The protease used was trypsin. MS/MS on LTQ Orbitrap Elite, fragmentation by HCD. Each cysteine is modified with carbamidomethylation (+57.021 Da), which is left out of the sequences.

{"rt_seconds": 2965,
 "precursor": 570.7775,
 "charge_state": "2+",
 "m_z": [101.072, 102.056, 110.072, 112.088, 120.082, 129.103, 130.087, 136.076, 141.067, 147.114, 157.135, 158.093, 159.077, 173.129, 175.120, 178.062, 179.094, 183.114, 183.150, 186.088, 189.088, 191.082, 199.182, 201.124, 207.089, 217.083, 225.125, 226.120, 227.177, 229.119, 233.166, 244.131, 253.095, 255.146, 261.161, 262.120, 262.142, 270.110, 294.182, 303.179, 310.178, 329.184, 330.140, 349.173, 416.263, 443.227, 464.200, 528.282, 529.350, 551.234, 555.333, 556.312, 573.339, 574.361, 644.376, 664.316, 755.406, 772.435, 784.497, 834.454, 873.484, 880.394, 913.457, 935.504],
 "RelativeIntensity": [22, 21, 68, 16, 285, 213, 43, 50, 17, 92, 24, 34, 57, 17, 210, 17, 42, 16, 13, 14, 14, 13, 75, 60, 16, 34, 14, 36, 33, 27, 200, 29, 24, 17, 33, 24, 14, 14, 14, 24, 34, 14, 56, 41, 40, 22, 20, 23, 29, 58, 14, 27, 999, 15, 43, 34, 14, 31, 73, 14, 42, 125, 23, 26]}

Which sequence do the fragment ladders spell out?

The precursor sits at m/z 570.7775 with charge 2+, so the neutral mass is 1139.540 Da.

y series, C-terminal residue first, counted from water plus a proton (19.018):
y1 147.114: +128.096 = K
y2 262.142: +115.028 = D
y3 349.173: +87.031 = S
y4 464.200: +115.027 = D
y5 551.234: +87.034 = S
y6 664.316: +113.082 = L/I
y8 880.394: +216.078 = possibly D + T, or E + S
Last y ion to whole peptide (MH+): 260.15 = possibly F + L/I

Partial sequence: [260.15][216.078]LSDSDK. L = Leu or Ile.

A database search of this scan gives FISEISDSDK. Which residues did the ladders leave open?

The gap of 260.15 is FI, calculated 260.152.
The gap of 216.078 is SE, calculated 216.075.
Calculated mass 1139.535 Da; observed 1139.540 Da.

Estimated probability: 99%
Explained peaks:
- 102.056: imm E
- 120.082: imm F
- 129.103: y1-H2O
- 130.087: y1-NH3
- 147.114: y1
- 233.166: a2
- 244.131: y2-H2O
- 261.161: b2
- 262.142: y2
- 349.173: y3
- 464.200: y4
- 551.234: y5
- 664.316: y6
- 880.394: y8